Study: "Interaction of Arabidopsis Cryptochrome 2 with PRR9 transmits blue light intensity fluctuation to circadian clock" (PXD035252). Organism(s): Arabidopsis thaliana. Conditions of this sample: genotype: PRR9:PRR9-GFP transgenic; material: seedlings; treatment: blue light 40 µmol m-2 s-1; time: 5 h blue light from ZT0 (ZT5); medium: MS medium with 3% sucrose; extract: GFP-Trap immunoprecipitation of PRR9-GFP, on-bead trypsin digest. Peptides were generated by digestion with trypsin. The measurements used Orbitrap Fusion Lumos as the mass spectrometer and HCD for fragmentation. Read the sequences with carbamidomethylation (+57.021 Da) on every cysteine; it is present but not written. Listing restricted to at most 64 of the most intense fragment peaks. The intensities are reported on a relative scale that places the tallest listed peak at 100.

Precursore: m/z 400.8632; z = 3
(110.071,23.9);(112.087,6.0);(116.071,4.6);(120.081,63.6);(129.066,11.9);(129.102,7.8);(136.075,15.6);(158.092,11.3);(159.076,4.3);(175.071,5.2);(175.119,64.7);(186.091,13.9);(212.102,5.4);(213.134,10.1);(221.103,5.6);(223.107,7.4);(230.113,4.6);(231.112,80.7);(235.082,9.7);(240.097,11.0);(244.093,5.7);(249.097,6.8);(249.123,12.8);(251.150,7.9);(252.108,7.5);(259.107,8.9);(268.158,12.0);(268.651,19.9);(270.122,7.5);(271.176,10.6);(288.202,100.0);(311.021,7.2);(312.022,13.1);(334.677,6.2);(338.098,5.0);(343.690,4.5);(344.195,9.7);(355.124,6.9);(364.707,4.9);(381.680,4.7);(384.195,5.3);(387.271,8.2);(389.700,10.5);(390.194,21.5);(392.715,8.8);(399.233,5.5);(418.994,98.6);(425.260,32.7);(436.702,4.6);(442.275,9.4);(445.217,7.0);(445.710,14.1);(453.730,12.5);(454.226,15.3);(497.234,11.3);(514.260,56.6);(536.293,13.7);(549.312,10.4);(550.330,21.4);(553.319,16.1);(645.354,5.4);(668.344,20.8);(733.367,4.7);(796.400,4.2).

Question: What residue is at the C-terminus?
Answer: Residue: arginine (R).

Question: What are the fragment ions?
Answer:
- y1, 175.119
- y2, 288.202
- y3, 425.260
- y3^2, 213.134
- y4, 553.319
- y5, 668.344
- y5^2, 334.677
- y6, 796.400
- y1-NH3, 158.092
- y2-NH3, 271.176
- y4-NH3, 536.293
- y4-NH3^2, 268.651
- y6-H2O^2, 389.700
- y6-NH3^2, 390.194
- y7-H2O^2, 453.730
- y7-NH3^2, 454.226
- b2-H2O, 259.107
- a2, 249.123
- internal-QD, 244.093
- internal-HL, 251.150
- imm. H, 110.071
- imm. R-NH3, 112.087
- imm. F, 120.081

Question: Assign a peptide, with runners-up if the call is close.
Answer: EFQQDQHLR
Assignment confidence: firm, 99%
Close rivals: none

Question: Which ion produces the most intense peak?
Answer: The ion at m/z 288.202 is y2, corresponding to the last 2 residues (LR), charge 1+.

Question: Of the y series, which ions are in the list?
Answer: y1, y2, y3, y4, y5 and y6.